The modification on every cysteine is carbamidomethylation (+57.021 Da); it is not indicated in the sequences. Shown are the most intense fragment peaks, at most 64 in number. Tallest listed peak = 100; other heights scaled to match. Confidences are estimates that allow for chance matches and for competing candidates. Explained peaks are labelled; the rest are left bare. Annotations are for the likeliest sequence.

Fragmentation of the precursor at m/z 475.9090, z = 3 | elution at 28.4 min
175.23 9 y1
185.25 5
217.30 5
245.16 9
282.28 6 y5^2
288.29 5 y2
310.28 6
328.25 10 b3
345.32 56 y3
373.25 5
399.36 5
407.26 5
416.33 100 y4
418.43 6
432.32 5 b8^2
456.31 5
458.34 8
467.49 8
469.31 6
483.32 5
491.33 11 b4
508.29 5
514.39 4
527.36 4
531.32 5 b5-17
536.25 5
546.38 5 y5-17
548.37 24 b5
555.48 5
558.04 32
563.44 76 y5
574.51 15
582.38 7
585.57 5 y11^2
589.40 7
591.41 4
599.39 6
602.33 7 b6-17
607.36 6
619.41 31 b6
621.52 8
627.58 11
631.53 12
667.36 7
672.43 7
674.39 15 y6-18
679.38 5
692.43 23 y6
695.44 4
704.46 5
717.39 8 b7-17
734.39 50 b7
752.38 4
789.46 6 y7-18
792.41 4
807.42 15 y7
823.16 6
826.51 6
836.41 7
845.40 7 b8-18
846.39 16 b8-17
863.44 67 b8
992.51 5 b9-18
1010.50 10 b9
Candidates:
1. KQAYGADEFAGLR | confident, 99%
Precursor mass error: +0.2 ppm
Explained intensity: 68%
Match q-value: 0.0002
Neutral mass: 1424.705 Da
Stretches of unproven order: K1-Q2

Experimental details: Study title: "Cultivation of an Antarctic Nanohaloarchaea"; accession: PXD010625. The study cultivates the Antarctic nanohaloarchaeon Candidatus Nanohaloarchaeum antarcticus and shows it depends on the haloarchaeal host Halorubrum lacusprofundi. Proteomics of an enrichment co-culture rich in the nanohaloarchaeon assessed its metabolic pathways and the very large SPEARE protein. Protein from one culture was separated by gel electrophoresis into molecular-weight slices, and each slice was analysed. The sample: run type: fraction series; organism: Candidatus Nanohaloarchaeum antarcticus with Halorubrum lacusprofundi (enrichment co-culture); material: cells (whole cell protein extract); extract: SDS-PAGE gel slice, in-gel trypsin digest; fraction: gel slice below 52 kDa. Enzymatic digestion was performed using trypsin. The spectra were recorded on Orbitrap Fusion Lumos. Fragment m/z values are accurate only to about 0.5.